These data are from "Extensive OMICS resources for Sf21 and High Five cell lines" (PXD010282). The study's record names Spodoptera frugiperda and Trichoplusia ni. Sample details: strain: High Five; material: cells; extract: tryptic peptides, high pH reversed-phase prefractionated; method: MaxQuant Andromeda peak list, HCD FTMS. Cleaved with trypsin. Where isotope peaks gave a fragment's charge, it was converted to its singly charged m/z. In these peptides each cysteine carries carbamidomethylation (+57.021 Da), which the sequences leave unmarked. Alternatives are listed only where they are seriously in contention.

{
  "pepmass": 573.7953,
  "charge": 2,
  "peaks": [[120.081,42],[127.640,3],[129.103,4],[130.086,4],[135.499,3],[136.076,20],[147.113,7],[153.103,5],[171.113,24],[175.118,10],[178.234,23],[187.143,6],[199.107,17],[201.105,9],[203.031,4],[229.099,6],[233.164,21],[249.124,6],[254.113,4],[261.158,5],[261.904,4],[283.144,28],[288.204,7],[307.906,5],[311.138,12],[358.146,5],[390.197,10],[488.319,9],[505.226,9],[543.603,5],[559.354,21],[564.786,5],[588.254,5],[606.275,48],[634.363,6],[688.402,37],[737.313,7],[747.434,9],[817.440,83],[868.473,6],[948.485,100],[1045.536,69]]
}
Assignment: TPMEEASLLR
Estimated probability: 99%
Also possible: nothing close
Molecular formula: C48H83N13O17S | Theoretical neutral mass: 1145.5751 Da | Precursor error: +0.9 ppm | Explained intensity: 56% | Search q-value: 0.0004 | Source protein: Uncharacterized protein LOC113498627 (LOC113498627, A0A7E5W1L2) | Protein positions: 1185-1194 | Organism: Trichoplusia ni | Order taken from the database: S7-L8
Marked peaks: 948.49 is y8; 817.44 is y7; 1045.54 is y9; 688.40 is y6; 171.11 is a2; 559.35 is y5; 199.11 is b2; 175.12 is y1; 201.11 is internal PM-CO; 488.32 is y4; 288.20 is y2; 229.10 is internal PM; 564.79 is precursor-H2O++